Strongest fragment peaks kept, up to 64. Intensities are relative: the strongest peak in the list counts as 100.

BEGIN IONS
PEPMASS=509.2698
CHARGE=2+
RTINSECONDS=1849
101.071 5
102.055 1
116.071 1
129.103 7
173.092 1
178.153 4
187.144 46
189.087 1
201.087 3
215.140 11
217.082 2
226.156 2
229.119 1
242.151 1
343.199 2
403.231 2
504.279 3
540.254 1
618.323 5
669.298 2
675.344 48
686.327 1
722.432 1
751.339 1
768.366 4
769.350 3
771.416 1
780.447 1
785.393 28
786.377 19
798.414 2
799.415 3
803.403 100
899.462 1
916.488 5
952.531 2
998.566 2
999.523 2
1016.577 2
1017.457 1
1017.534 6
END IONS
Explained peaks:
101.07,immonium Q
102.06,immonium E
187.14,a2
215.14,b2
229.12,y2-H2O
242.15,internal LQ
343.20,b3
403.23,y3
504.28,y4
618.32,y5
675.34,y6
771.42,b7
785.39,y7-H2O
786.38,y7-NH3
803.40,y7
899.46,y8-NH3
916.49,y8
1017.53,precursor
Proposed peptides:
1) TLQGNTREV (almost certain)
Chemical formula: C41H72N14O16
Backbone bonds with an ion: 7 of 8
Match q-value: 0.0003
From protein: Eukaryotic peptide chain release factor subunit 1 (ETF1, P62495)
Organism: Homo sapiens
Neutral mass: 1016.525 Da

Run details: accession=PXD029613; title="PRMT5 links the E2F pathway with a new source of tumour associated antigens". Sampled organism(s): Homo sapiens. Sample details: strain: HCT116; material: colon cancer cells. Digestion protocol: none (no protease). The mass spectrometer was Orbitrap Fusion Lumos.